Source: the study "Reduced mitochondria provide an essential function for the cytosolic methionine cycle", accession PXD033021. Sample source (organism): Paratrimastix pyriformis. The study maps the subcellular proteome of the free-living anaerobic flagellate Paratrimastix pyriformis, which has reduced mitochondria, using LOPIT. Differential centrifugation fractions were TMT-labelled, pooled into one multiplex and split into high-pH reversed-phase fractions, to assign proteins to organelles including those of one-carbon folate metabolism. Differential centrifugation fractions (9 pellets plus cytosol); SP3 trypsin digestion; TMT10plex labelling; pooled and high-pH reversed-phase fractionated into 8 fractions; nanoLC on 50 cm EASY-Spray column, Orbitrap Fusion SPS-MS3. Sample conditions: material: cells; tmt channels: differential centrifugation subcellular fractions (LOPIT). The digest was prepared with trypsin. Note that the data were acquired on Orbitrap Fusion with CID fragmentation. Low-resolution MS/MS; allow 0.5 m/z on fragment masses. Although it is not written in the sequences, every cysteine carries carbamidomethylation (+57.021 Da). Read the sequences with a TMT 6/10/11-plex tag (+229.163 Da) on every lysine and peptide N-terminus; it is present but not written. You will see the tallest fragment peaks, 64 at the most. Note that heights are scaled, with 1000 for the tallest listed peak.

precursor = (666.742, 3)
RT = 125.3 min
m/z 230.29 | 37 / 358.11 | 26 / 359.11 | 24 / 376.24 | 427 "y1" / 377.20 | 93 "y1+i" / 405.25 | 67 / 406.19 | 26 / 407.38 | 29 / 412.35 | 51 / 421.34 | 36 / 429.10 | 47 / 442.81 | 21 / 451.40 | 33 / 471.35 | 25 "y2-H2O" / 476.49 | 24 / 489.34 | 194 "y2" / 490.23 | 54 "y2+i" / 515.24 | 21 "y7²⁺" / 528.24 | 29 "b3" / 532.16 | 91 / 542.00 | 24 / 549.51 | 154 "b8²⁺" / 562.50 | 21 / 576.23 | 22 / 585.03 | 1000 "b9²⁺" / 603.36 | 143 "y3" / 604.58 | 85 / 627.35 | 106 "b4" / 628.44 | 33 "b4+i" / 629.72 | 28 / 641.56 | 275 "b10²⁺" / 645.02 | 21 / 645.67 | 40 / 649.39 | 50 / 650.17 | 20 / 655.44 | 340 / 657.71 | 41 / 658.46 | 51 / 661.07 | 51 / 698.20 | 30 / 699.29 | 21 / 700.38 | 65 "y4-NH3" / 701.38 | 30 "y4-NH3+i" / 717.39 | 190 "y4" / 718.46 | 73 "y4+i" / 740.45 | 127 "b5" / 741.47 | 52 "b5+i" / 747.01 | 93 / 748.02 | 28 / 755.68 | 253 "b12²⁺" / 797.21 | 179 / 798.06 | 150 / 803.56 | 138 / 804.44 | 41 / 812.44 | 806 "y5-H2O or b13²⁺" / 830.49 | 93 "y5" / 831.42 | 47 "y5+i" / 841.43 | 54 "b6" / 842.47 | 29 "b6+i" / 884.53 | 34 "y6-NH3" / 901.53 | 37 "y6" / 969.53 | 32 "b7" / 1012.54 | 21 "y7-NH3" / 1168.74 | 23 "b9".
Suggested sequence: LNAVLTQQALNNLK
Probability: 0.99
Modified residues: only the fixed ones
Chemical formula: C83[13C]8H158N22[15N]2O25
Calculated monoisotopic mass: 1997.2039 Da
Source protein: Cilia- and flagella-associated protein 263 (PAPYR_10045, A0ABQ8UE12)
Precursor neutral mass: 1997.204 Da
Order not fixed by the main ion series: L1-A3